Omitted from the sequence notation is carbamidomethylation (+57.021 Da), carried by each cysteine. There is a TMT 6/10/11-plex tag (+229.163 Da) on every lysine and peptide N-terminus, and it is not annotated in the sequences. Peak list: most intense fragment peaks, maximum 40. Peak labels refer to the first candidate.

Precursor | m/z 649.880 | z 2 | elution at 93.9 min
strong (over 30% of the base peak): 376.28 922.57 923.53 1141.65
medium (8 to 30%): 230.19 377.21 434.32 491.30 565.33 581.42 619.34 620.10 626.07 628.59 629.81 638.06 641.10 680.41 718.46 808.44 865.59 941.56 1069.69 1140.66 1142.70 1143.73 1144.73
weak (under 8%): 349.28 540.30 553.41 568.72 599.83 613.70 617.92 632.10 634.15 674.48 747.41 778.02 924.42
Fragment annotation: b6 = 923.53; y1 = 376.28; y6 = 922.57; b3 = 581.42; y3 = 619.34; precursor-H2O++ = 641.10; b4 = 680.41; y4 = 718.46; b1 = 377.21; y2 = 491.30; b5 = 808.44; y5 = 865.59; b2 = 434.32; a3 = 553.41; b6 M+1 = 924.42; a1 = 349.28
Putative peptide: FGFVQDK
Est. probability: 99%
Not ruled out: none close
Chemical formula: C56[13C]8H97N11[15N]2O15
Monoisotopic mass: 1297.7436 Da
Intensity explained: 57%
Bonds covered: 6 of 6
Species: Homo sapiens
Order not fixed by the main ion series: none

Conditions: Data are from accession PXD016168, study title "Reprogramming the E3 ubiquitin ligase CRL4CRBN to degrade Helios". The sample was obtained from Homo sapiens. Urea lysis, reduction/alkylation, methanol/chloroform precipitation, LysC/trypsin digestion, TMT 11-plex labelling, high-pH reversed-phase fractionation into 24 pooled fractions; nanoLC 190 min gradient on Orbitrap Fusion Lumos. Sample conditions: run type: fraction series; strain: Jurkat; material: cells; health: T-cell acute lymphoblastic leukemia cell line; time: 4 hours; tmt channels: vehicle (DMSO) x3, ALV1 1 µM, ALV2 1 µM; fraction: 8. Enzymatic digestion was performed using trypsin. Measured on Orbitrap Fusion Lumos (CID). Low-resolution MS/MS; allow 0.5 m/z on fragment masses.